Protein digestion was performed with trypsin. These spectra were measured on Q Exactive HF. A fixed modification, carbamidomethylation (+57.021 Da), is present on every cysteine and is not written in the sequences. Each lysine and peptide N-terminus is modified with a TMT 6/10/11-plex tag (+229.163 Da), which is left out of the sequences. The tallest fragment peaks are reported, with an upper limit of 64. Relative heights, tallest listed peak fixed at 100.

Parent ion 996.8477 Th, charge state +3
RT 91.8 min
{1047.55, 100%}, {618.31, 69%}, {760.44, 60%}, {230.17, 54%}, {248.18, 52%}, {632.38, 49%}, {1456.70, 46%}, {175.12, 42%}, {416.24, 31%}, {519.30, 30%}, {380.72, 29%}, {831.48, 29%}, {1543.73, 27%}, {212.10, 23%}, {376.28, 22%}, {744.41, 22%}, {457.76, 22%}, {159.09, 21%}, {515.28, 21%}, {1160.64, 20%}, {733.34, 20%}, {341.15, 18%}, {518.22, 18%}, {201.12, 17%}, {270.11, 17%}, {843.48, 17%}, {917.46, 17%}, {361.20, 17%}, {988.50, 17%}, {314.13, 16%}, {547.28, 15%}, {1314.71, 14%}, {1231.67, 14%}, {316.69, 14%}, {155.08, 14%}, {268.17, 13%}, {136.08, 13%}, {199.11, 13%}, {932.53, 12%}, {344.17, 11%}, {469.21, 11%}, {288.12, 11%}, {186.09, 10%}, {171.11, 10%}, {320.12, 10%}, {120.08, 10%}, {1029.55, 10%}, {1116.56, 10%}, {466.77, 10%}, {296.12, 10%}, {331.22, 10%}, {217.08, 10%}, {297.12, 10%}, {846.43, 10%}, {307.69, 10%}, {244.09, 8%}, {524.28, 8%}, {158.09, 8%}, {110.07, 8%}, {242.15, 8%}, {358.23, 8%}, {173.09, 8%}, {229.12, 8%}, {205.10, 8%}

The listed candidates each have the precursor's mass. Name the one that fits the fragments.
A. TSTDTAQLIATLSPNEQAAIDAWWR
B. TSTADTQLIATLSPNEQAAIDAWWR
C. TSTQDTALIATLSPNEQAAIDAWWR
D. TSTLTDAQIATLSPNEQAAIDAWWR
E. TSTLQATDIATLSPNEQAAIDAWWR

Option E. b and y ions matched in the spectrum: 16 for A, 16 for B, 16 for C, 17 for D and 20 for E.

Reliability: 99%
Fragment ions: 175.12 y1; 361.20 y2; 547.28 y3; 618.31 y4; 733.34 y5; 846.43 y6; 917.46 y7; 988.50 y8; 1116.56 y9; 1456.70 y12; 1543.73 y13; 331.22 b1; 519.30 b3; 632.38 b4; 760.44 b5; 831.48 b6; 932.53 b7; 1047.55 b8; 1160.64 b9; 1231.67 b10; 158.09 y1-NH3; 344.17 y2-NH3; 1029.55 b8-H2O; 1314.71 b11-H2O; 155.08 AT-H2O internal; 173.09 AT internal; 201.12 LS internal; 212.10 PN internal; 217.08 TD internal; 229.12 DI internal; 242.15 LQ internal; 244.09 NE internal; 270.11 ATD-H2O internal; 288.12 ATD internal; 341.15 PNE internal; 469.21 PNEQ internal; 159.09 imm. W; 230.17 whole tag